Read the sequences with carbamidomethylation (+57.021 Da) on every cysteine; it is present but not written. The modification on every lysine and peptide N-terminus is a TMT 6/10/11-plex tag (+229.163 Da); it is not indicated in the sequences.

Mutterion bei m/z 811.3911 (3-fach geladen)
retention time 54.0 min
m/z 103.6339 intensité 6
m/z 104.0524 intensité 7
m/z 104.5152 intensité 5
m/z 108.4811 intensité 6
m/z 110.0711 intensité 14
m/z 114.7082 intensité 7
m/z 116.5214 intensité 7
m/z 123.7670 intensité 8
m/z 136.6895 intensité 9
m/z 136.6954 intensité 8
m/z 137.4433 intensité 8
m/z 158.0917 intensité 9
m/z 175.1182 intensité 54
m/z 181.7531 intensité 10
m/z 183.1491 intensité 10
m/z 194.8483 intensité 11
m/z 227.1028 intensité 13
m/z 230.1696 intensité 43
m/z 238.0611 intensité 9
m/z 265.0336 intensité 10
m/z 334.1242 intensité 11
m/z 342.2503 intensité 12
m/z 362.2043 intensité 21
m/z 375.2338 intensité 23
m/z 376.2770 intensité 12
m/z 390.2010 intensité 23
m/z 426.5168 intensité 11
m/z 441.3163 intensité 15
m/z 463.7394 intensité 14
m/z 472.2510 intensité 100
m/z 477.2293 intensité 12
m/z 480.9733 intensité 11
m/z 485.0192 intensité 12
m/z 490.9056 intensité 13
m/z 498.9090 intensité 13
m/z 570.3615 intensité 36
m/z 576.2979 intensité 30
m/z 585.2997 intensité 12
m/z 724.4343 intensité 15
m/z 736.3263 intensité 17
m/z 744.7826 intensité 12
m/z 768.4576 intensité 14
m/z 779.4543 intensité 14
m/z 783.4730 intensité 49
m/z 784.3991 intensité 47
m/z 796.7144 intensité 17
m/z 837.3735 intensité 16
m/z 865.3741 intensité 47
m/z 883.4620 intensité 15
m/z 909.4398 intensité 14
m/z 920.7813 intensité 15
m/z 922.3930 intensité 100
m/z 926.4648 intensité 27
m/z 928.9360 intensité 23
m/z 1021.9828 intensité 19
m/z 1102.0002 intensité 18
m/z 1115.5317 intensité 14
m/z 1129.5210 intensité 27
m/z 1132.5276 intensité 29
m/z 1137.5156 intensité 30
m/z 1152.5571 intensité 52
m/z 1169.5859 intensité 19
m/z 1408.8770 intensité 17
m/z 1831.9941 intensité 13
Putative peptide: CSVCEGPIMPEPGREETVR
Estimated probability: 99%
Modified residues: only the fixed ones
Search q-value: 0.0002
Protein: Zyxin (ZYX, A0ABI7YCF8)
Annotated peaks: 104.0524 -> imm M, 158.0917 -> y_1-NH3, 175.1182 -> y_1, 227.1028 -> int PE, 230.1696 -> whole tag, 362.2043 -> a_1, 375.2338 -> y_3, 390.2010 -> b_1, 463.7394 -> y_8-NH3++, 472.2510 -> y_8++, 477.2293 -> b_2, 576.2979 -> b_3, 585.2997 -> y_10++, 736.3263 -> b_4, 784.3991 -> y_14++, 837.3735 -> a_5, 865.3741 -> b_5, 922.3930 -> b_6, 926.4648 -> y_8-NH3, 928.9360 -> y_16++, 1021.9828 -> y_18++, 1129.5210 -> b_18++, 1132.5276 -> b_8, 1152.5571 -> y_10-NH3, 1169.5859 -> y_10

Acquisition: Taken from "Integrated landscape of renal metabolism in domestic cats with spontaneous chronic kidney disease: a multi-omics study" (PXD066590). In terms of species, the sample is from Felis catus. Conditions of this sample: material: kidney cortex. Protein digestion was performed with trypsin. Which instrument? Orbitrap Fusion Lumos.